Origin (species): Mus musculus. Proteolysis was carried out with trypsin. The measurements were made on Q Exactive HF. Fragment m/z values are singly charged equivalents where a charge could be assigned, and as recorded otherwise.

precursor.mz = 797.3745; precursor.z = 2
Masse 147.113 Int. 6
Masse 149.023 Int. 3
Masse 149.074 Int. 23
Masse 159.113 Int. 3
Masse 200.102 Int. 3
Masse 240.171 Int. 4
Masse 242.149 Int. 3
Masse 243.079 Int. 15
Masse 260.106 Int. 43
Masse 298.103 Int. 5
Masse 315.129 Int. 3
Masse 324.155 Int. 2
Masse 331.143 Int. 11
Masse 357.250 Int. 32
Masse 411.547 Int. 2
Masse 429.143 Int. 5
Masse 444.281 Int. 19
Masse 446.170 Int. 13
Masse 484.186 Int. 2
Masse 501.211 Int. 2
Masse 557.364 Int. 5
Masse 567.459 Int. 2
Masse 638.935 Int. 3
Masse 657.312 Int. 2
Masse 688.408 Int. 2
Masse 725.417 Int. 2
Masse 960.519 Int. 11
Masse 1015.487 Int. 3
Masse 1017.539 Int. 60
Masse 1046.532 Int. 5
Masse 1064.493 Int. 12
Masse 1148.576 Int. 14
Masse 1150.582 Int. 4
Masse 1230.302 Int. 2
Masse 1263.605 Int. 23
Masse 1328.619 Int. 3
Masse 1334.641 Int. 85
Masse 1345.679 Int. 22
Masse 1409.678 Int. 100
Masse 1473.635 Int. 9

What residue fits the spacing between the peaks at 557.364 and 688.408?
The interval measures 131.044 and matches methionine (M), residue mass 131.040.

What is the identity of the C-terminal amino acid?
Lysine [K].

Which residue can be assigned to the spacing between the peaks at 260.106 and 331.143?
The gap comes to 71.037. The residue that fits is alanine (A), residue mass 71.037.

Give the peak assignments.
y1	147.113
int. QA	200.102
b2-NH3	243.079
b2	260.106
int. QAD	315.129
b3	331.143
y3	357.250
b4-NH3	429.143
y4	444.281
b4	446.170
y5	557.364
y6	688.408
y9	960.519
y10	1017.539
y11	1148.576
y12	1263.605
y13	1334.641

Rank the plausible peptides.
* MQADMGGTNMLSPLK: very strong

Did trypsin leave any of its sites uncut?
It has none.